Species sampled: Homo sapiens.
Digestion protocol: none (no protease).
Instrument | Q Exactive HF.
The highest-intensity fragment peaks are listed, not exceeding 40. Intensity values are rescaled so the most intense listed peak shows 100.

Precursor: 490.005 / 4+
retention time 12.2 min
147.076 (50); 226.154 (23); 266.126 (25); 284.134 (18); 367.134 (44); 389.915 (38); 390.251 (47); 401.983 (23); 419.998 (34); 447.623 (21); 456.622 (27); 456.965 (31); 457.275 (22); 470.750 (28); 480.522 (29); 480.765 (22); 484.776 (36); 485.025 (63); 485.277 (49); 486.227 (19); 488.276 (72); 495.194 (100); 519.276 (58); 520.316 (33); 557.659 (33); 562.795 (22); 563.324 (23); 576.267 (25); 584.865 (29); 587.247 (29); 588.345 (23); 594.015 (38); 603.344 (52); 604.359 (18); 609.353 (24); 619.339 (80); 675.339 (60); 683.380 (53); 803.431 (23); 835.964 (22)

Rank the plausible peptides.
AGHGGDPKLSPHKVQGRSE
Confidence in the match: very high

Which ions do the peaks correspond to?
{"266.126": "b3", "367.134": "internal HGGD", "470.750": "y8++", "488.276": "y13+++", "495.194": "b6", "519.276": "y9++", "562.795": "y10++", "576.267": "y5", "619.339": "y11++", "675.339": "y6", "683.380": "y12++", "803.431": "y7"}

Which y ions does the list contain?
y5, y6, y7, y8, y9, y10, y11, y12 and y13.

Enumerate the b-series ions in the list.
b3 and b6.

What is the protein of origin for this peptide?
Immortalization up-regulated protein (IMUP, Q9GZP8), residues 20 to 38.